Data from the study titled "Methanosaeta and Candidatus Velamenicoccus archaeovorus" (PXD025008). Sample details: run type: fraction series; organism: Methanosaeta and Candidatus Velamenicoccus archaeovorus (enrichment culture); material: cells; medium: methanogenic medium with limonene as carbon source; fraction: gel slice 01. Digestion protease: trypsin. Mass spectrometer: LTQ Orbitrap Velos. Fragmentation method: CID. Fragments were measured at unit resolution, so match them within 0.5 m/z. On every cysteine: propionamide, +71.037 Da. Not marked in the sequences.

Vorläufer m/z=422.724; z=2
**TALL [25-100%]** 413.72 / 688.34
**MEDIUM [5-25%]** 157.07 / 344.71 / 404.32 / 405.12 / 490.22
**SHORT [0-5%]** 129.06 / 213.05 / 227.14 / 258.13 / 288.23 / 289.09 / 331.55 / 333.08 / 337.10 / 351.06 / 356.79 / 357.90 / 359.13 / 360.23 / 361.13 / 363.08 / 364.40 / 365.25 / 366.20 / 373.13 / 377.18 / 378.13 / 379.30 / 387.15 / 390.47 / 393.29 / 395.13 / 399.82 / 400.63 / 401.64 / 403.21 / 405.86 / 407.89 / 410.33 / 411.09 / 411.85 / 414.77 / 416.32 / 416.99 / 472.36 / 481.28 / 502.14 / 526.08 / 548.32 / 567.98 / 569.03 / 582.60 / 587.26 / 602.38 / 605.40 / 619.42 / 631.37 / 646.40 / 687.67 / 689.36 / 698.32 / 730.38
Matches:
* GVTDPEVK | fairly confident, 85%
Intensity explained: 54%; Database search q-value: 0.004; Precursor neutral mass: 843.433 Da
Fragment annotation: b2 at 157.07; y6^2+ at 344.71; b4 at 373.13; precursor-H2O^2+ at 413.72; y4 at 472.36; y5 at 587.26; y6 at 688.34; y6 isotope at 689.36; b7 at 698.32